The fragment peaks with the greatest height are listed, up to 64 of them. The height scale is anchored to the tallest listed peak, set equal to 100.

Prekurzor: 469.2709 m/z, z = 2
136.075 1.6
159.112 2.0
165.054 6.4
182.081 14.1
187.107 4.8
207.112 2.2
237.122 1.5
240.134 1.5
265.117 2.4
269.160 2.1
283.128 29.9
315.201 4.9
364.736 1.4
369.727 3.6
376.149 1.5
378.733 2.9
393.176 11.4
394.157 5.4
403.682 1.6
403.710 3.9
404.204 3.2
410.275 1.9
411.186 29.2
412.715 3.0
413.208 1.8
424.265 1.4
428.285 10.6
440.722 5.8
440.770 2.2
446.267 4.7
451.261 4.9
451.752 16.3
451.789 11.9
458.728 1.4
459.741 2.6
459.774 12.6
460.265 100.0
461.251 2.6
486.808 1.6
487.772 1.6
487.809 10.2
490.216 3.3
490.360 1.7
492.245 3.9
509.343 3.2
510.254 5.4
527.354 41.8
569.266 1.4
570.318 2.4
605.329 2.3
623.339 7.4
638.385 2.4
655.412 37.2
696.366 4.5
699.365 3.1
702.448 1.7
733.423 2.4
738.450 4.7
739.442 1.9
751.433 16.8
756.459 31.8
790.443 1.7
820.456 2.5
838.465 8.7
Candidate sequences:
1. VSKIVQTY (99%)
Mods: none
Precursor mass error: -0.8 ppm
Bond coverage: 7 of 7
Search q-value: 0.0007
From protein: Alpha-actinin-1 (ACTN1, P12814)
Species: Homo sapiens
Precursor neutral mass: 936.527 Da
Interpreted peaks: 136.075 -> imm. Y | 159.112 -> a2 | 182.081 -> y1 | 187.107 -> b2 | 265.117 -> y2-H2O | 283.128 -> y2 | 315.201 -> b3 | 369.727 -> b7-H2O²⁺ | 378.733 -> b7²⁺ | 393.176 -> y3-H2O | 394.157 -> y3-NH3 | 410.275 -> b4-H2O | 411.186 -> y3 | 428.285 -> b4 | 460.265 -> p-H2O²⁺ | 492.245 -> y4-H2O | 509.343 -> b5-H2O | 510.254 -> y4 | 527.354 -> b5 | 605.329 -> y5-H2O | 623.339 -> y5 | 638.385 -> b6-NH3 | 655.412 -> b6 | 733.423 -> y6-H2O | 738.450 -> b7-H2O | 751.433 -> y6 | 756.459 -> b7 | 820.456 -> y7-H2O | 838.465 -> y7

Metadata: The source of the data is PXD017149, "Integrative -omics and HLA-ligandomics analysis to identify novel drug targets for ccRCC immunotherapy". Source species: Homo sapiens. Experimental condition: material: tumor tissue; clinical group: clear cell renal cell carcinoma; extract: HLA class I peptides (W6/32 immunoprecipitation). The peptides were analyzed without enzymatic digestion. Mass spectrometer: LTQ Orbitrap. Fragmentation method: CID.